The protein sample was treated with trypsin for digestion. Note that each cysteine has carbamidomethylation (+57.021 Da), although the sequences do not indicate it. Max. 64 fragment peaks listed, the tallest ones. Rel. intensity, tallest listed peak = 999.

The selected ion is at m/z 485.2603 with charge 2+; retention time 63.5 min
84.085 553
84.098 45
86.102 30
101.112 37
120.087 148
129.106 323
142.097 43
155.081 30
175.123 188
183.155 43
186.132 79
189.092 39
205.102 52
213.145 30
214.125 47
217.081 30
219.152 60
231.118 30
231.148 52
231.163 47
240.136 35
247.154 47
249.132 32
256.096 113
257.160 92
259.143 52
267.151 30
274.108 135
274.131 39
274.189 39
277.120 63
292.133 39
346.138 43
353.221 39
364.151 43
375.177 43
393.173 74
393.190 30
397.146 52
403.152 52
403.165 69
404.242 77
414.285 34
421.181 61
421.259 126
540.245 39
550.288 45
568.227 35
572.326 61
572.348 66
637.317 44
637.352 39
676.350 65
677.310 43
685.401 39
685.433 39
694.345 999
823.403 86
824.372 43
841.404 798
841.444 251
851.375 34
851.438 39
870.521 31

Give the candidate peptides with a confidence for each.
KFGSEFVR (very high, 99%)

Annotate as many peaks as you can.
y_2-NH3 (257.16), b_2-NH3 (259.14), y_2 (274.19), y_3 (421.26), y_4 (550.29), y_5 (637.32), y_6-H2O (676.35), y_6-NH3 (677.31), y_6 (694.35), y_7-H2O (823.40), y_7-NH3 (824.37), y_7 (841.40)

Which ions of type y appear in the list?
y2, y3, y4, y5, y6 and y7.

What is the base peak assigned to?
Peak m/z 694.345 -> y_6: the last 6 residues (GSEFVR), charge 1+.

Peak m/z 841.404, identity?
The signal at m/z 841.404 corresponds to y_7, namely the last 7 residues (FGSEFVR), charge 1+.

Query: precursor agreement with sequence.
The calculated m/z is 485.2613, so the error is -2.0 ppm.